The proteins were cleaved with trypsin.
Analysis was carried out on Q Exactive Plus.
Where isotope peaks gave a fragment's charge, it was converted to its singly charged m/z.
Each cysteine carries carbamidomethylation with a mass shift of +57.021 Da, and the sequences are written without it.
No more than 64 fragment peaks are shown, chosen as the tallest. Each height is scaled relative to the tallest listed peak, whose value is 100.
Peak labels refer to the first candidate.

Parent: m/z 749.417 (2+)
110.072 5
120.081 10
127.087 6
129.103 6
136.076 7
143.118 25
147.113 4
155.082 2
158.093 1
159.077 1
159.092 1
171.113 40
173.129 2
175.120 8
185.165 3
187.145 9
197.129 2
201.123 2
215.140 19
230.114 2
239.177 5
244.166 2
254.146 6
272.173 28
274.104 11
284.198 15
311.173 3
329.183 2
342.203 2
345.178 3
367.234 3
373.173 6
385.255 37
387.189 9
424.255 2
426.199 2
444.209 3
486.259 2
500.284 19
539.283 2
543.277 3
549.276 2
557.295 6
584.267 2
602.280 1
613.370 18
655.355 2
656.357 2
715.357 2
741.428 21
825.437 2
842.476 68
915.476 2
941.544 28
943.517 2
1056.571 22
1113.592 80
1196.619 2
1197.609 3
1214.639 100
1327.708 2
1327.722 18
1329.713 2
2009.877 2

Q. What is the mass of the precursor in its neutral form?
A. The calculation (m/z − 1.00728) × 2 returns 1496.819 Da.

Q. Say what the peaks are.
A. y1 +R at 175.120; y2 +P at 272.173; y3 +L at 385.255; y4 +D at 500.284; y5 +I at 613.370; y6 +Q at 741.428; y7 +T at 842.476; y8 +V at 941.544; y9 +D at 1056.571; y11 +TG at 1214.639; y12 +I at 1327.722; b2 +AV at 171.113; b3 +I at 284.198; b6 +TGD at 557.295; b7 +V at 656.357; y1-NH3 at 158.093; y11-NH3 at 1197.609; y12-H2O 2+ at 655.355; b4-H2O at 367.234; b5-H2O at 424.255; b6-H2O at 539.283; a2 at 143.118; internal TG at 159.077; internal VT-CO at 173.129; internal IT-CO at 187.145; internal IT-H2O at 197.129; internal VT at 201.123; internal IT at 215.140; internal TQ at 230.114; internal TGD at 274.104; internal VTQ-H2O at 311.173; internal VTQ at 329.183; internal IDL at 342.203; internal TGDV at 373.173; internal ITGD at 387.189; internal DVTQ at 444.209

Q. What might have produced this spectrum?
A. AVITGDVTQIDLPR 99%